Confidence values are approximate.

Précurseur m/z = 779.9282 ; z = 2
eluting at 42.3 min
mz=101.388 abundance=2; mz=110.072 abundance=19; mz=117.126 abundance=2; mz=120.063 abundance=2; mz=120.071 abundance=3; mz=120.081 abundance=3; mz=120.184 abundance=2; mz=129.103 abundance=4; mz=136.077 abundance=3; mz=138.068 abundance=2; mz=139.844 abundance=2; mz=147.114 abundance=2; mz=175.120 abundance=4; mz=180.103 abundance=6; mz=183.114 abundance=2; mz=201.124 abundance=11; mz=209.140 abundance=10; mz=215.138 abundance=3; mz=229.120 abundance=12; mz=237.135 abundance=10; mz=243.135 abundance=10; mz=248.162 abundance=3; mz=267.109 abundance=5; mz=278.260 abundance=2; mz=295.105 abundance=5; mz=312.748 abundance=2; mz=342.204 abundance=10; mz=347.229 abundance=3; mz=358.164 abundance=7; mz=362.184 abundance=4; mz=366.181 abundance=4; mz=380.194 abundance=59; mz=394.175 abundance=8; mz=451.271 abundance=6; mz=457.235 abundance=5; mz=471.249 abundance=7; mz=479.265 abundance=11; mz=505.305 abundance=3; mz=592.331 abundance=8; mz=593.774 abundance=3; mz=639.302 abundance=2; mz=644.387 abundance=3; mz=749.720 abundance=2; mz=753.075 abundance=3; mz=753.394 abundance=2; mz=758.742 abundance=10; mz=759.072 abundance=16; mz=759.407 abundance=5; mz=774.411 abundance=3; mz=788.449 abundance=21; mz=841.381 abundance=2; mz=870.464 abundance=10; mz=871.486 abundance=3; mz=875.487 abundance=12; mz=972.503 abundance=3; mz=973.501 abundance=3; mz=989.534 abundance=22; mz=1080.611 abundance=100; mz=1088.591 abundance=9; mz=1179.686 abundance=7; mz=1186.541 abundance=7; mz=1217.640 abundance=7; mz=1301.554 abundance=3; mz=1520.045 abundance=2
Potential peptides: {"IDIEVNSPVSGTVTK": 0.90}
Molecular formula: C67H115N17O25
Mass error: +10.8 ppm
Share of listed intensity explained: 29%
Backbone bonds with an ion: 11 of 14
Protein's organism: Saccharomyces cerevisiae
Order not shown by the fragments: I1-D2, P8-V9, G11-T12
Identified fragments:
| m/z | ion |
|---|---|
| 147.114 | y1+ |
| 248.162 | y2+ |
| 347.229 | y3+ |
| 505.305 | y5+ |
| 592.331 | y6+ |
| 788.449 | y8+ |
| 875.487 | y9+ |
| 989.534 | y10+ |
| 1088.591 | y11+ |
| 1217.640 | y12+ |
| 229.120 | b2+ |
| 342.204 | b3+ |
| 471.249 | b4+ |
| 129.103 | y1-H2O+ |
| 972.503 | y10-NH3+ |
| 753.394 | b7-H2O+ |
| 201.124 | a2+ |
| 358.164 | int(DIE) |
| 457.235 | int(DIEV) |
| 973.501 | y10-NH3+ iso1 |

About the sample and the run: Species sampled: Saccharomyces cerevisiae. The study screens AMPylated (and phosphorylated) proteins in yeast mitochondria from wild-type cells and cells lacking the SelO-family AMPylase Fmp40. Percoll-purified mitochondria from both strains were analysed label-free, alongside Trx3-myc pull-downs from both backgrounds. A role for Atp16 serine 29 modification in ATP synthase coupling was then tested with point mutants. Proteolytic enzyme: trypsin. Ion dissociation was performed by HCD.